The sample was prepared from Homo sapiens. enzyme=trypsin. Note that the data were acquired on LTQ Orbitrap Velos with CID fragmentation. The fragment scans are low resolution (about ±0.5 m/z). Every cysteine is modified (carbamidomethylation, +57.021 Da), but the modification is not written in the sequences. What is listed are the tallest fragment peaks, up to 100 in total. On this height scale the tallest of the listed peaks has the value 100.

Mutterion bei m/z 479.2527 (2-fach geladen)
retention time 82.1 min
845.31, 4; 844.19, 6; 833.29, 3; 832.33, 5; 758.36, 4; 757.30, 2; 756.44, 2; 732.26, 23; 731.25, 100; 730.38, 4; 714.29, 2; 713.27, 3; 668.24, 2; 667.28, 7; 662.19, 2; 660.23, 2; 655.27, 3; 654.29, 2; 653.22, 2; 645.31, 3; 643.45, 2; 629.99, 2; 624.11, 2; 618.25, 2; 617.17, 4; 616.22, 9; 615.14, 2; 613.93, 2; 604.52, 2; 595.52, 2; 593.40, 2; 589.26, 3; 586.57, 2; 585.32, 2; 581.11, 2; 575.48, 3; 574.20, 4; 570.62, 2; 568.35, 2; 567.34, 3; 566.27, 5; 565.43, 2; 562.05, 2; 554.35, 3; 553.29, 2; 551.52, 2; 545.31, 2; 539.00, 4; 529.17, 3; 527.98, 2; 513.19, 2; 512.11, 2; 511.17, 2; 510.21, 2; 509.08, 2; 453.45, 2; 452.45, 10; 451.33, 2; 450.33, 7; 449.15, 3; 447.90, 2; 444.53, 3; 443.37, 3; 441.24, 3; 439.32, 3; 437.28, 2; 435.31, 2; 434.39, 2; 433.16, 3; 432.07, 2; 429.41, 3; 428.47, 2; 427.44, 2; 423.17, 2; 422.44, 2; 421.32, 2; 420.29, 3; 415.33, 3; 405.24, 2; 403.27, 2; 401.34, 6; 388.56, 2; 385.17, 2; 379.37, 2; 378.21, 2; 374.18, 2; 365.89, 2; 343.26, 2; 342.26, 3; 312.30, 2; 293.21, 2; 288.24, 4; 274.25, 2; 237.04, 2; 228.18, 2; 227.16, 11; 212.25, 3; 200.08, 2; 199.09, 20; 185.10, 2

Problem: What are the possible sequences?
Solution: LIDSWMGK(+8.01) [very high]

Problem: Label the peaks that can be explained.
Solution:
731.25	y6
732.26	y6 isotope
199.09	a2
227.16	b2
616.22	y5
617.17	y5 isotope
529.17	y4
342.26	b3
713.27	y6-H2O

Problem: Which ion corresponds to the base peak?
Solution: At m/z 731.25: y6, corresponding to the last 6 residues (DSWMGK), charge 1+.

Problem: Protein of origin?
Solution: ATP-dependent DNA helicase Q1 (RECQL, P46063), residues 515 to 522.